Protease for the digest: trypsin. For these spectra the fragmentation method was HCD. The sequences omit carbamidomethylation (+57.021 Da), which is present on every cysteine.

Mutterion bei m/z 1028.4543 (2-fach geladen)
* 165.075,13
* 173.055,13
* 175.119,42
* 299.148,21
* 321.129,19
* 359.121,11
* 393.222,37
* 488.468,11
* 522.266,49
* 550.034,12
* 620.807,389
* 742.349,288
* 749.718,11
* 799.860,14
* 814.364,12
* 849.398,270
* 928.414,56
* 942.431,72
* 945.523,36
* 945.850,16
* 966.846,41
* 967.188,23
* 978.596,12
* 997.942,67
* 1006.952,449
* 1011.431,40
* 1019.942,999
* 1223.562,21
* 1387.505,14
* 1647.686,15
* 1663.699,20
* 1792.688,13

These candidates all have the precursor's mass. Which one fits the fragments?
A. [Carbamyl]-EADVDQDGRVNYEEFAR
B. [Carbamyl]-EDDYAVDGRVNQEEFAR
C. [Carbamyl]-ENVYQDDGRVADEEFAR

A fits best. Count the b and y ions that match: 13 for A, 6 for B and 6 for C.

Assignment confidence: 99%
Labelled peaks: 173.06 b1 | 175.12 y1 | 359.12 b3 | 393.22 y3 | 522.27 y4 | 620.81 y10 2+ | 742.35 y12 2+ | 799.86 y13 2+ | 814.36 y6 | 849.40 y14 2+ | 928.41 y7 | 942.43 y16 2+ | 1019.94 precursor-NH3 2+ | 1223.56 y10-NH3 | 1663.70 b14